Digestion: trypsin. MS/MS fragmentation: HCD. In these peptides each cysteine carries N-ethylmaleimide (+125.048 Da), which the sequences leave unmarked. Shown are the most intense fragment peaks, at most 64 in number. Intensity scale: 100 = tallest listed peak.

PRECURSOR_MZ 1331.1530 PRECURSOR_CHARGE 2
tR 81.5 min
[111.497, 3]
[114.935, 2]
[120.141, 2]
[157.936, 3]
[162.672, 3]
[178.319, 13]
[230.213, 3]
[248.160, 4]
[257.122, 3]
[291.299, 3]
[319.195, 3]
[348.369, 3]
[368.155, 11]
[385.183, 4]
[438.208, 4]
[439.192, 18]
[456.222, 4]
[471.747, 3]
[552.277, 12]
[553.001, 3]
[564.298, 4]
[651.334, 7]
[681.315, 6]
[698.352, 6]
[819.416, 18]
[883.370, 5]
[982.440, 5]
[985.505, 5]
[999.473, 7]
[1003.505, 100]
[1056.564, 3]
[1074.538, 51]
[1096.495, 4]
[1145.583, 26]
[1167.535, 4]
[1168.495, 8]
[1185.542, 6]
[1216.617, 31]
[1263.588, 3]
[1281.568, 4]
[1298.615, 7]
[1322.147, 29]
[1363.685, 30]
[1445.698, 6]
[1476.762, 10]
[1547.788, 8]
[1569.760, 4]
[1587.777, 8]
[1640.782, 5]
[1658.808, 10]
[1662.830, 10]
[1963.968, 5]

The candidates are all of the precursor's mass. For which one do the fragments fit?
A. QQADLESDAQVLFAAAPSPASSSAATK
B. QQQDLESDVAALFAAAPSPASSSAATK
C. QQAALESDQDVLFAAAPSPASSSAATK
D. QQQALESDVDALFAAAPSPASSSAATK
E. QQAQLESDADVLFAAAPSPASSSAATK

D, namely QQQALESDVDALFAAAPSPASSSAATK.

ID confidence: secure, 99%
Ions assigned:
  248.160 y2
  319.195 y3
  564.298 y6
  651.334 y7
  819.416 y9
  1003.505 y11
  1074.538 y12
  1145.583 y13
  1216.617 y14
  1363.685 y15
  1476.762 y16
  1547.788 y17
  1662.830 y18
  1963.968 y21
  257.122 b2
  385.183 b3
  456.222 b4
  698.352 b6
  999.473 b9
  1185.542 b11
  1298.615 b12
  1445.698 b13
  1587.777 b15
  1658.808 b16
  985.505 y11-18
  368.155 b3-17
  438.208 b4-18
  439.192 b4-17
  552.277 b5-17
  681.315 b6-17
  883.370 b8-17
  982.440 b9-17
  1096.495 b10-18
  1167.535 b11-18
  1168.495 b11-17
  1569.760 b15-18
  1640.782 b16-18
  1322.147 precursor-18^2